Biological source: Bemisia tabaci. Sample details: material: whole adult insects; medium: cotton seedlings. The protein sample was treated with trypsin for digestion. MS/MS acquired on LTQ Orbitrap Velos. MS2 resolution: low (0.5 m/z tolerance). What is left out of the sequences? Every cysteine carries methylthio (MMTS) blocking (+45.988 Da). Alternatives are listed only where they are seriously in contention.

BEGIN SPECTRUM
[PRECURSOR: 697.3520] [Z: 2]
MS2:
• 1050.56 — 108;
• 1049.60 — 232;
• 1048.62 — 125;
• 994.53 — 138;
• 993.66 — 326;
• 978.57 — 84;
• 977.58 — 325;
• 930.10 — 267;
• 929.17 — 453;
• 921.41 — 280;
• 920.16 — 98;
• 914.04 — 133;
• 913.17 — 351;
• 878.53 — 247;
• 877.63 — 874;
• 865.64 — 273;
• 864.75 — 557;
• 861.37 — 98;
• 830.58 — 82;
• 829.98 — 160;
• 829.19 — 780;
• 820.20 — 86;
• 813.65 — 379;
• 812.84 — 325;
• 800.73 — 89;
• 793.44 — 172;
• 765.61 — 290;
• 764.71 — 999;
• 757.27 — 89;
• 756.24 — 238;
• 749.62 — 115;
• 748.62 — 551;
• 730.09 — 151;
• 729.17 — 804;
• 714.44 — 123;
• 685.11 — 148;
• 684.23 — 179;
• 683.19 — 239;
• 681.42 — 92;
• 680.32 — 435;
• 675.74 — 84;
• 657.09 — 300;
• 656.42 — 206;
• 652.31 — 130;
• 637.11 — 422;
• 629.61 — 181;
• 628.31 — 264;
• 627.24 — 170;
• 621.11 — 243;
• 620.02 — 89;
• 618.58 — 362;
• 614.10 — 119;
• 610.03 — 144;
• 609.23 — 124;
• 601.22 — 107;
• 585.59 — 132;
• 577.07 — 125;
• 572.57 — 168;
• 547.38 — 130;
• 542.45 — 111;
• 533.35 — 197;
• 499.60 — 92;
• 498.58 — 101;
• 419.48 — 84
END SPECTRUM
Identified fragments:
533.35  y4
680.32  y5 +F
793.44  y6 +I
921.41  y7 +Q
1049.60  y8 +Q
618.58  y9^2+ +W
601.22  b5
714.44  b6 +I
861.37  b7 +F
681.42  y5 M+1
1050.56  y8 M+1
ID: SAWQQIFNLMR
Confidence: probable
Other contenders: nothing close
Modifications: none | Molecular formula: C63H96N18O16S | Calculated monoisotopic mass: 1392.6972 Da | Bond coverage: 6 of 10 | Stretches of unproven order: S1-A2, N8-R11